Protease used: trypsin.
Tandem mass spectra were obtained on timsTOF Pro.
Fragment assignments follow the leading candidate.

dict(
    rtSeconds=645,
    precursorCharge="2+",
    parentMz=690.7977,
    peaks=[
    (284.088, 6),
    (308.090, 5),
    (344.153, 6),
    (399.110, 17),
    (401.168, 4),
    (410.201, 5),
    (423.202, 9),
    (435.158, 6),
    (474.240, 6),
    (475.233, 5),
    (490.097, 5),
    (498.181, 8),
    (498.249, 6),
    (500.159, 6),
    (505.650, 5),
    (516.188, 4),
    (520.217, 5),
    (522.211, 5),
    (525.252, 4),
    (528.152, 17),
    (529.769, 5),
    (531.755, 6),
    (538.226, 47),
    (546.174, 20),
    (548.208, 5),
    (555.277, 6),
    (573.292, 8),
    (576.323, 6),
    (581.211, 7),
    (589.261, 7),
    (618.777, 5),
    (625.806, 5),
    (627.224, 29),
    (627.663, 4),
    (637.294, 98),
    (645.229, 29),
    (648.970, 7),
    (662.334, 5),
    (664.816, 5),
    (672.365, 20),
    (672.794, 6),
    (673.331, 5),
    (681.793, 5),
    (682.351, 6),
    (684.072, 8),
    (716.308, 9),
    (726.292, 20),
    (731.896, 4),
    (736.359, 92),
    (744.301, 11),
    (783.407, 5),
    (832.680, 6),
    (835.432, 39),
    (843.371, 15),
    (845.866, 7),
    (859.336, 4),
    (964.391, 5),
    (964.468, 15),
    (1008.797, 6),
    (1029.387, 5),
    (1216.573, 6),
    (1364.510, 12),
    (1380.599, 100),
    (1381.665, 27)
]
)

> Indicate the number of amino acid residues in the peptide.
The peptide is 12 residues long.

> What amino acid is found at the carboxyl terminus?
Arginine (R)

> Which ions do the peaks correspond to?
y3 (423.202), y4 (538.226), y5 (637.294), y6 (736.359), y7 (835.432), y8 (964.468), b5 (546.174), b6 (645.229), b7 (744.301), b8 (843.371), y4-H2O (520.217), y5-CH4SO (573.292), y6-CH4SO (672.365), y10-NH3²⁺ (589.261), b3-H2O (284.088), b4-H2O (399.110), b5-H2O (528.152), b6-H2O (627.224), b7-H2O (726.292), a7 (716.308), precursor-H2O²⁺ (681.793)

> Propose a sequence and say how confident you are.
1) EGDDEVVVDTM[Oxidation]R | 99%

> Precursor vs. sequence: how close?
Compared with the calculated m/z (690.8010), the error amounts to -4.8 ppm.

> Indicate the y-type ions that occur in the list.
y3, y4, y5, y6, y7 and y8.